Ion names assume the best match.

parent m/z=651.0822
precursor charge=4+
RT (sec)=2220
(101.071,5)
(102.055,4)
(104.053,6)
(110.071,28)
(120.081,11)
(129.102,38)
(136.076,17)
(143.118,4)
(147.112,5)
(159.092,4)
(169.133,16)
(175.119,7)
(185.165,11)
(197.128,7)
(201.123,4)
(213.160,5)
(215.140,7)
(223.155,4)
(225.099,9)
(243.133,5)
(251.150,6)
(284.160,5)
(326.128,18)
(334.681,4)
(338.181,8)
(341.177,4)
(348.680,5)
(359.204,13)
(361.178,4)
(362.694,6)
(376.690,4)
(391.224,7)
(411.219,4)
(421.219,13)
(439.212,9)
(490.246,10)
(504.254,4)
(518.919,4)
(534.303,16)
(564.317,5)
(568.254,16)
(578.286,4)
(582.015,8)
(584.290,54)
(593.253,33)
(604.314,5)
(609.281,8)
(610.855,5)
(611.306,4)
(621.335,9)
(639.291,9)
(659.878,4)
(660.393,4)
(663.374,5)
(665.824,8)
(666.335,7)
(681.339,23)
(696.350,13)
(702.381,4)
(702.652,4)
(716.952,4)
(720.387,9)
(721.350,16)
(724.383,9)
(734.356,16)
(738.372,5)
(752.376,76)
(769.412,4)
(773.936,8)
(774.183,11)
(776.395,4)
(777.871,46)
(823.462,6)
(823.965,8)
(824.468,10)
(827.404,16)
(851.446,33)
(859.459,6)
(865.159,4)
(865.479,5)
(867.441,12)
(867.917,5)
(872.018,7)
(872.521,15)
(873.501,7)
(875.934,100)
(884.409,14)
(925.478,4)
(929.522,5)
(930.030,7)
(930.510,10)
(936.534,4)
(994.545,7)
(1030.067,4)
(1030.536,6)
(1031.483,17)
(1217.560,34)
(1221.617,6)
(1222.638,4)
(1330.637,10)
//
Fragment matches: 175.119 y1 +R | 359.204 y3 +PS | 490.246 y4 +M | 593.253 y5 +C | 721.350 y6 +K | 361.178 y6++ | 884.409 y7 +Y | 1031.483 y8 +F | 1217.560 y9 +W | 609.281 y9++ | 1330.637 y10 +I | 665.824 y10++ | 734.356 y11++ +H | 777.871 y12++ +S | 518.919 y12+++ | 827.404 y13++ +V | 875.934 y14++ +P | 584.290 y14+++ | 326.128 b3 +MGH | 439.212 b4 +I | 568.254 b5 +E | 681.339 b6 +L | 341.177 b6++ | 752.376 b7 +A | 376.690 b7++ | 851.446 b8 +V | 411.219 a4 | 724.383 a7 | 169.133 internal VP-CO | 197.128 internal VP | 215.140 internal IE-CO | 223.155 internal HI-CO | 225.099 internal SH | 243.133 internal IE | 251.150 internal HI | 284.160 internal PVS | 338.181 internal SHI | 421.219 internal PVSH | 534.303 internal PVSHI | 720.387 internal PVSHIW | 102.055 immonium E | 104.053 immonium M | 110.071 immonium H | 120.081 immonium F | 136.076 immonium Y | 159.092 immonium W
Top hit: MGHIELAVPVSHIWFYKCMPSR
P(correct): 99%
Mods: none
Molecular formula: C120H181N31O28S3
Precursor mass error: +5.5 ppm
Intensity explained: 68%
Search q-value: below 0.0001
Protein: DNA-directed RNA polymerase subunit beta' (rpoC, B2UQY1)
Location: 105-126
Taxon: Akkermansia muciniphila
Observed mass: 2600.300 Da

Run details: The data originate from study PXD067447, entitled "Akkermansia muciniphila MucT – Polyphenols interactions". Sample: Akkermansia muciniphila ATCC BAA-835. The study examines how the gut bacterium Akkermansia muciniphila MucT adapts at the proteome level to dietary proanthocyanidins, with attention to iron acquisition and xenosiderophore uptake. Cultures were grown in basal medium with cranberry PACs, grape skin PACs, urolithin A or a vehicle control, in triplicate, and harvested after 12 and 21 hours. Sample details: strain: MucT (ATCC BAA-835); material: cells; medium: basal medium; treatment: vehicle control; time: 21 h. Proteins were cut into peptides with trypsin. Setup: Orbitrap Exploris 480, HCD.